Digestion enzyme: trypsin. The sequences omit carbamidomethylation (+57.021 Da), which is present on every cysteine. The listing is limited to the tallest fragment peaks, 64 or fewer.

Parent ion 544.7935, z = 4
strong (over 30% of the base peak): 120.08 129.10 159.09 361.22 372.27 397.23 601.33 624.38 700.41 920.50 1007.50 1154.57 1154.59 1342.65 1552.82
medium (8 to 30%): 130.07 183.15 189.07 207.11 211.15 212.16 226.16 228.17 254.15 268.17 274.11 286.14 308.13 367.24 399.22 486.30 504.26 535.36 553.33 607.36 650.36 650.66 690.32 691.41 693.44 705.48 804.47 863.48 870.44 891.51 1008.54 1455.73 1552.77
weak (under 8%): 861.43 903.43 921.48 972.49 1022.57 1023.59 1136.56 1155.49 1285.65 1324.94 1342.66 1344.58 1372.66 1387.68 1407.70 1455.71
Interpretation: VKPIWPIGMFSGYVDNPKK, 0.99
Calculated monoisotopic mass: 2175.1551 Da
Intensity explained: 60%
Backbone bonds with an ion: 13 of 18
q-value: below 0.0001
Precursor neutral mass: 2175.145 Da
Residues whose order the peaks leave open: V1-K2, P3-W5, P17-K19
What each peak is:
- y3 +PKK, 372.27
- y4 +N, 486.30
- y5 +D, 601.33
- y6 +V, 700.41
- y7 +Y, 863.48
- y8 +G, 920.50
- y9 +S, 1007.50
- y9++, 504.26
- y10 +F, 1154.59
- y11 +M, 1285.65
- y12 +G, 1342.65
- y13 +I, 1455.73
- y14 +P, 1552.77
- b2 +VK, 228.17
- b5 +PIW, 624.38
- b6++ +P, 361.22
- b9 +IGM, 1022.57
- y1-H2O, 129.10
- y8-NH3, 903.43
- y10-H2O, 1136.56
- y15-NH3++, 861.43
- b2-NH3, 211.15
- b5-NH3, 607.36
- internal GM, 189.07
- internal KP, 226.16
- internal PIG, 268.17
- Imm-W, 159.09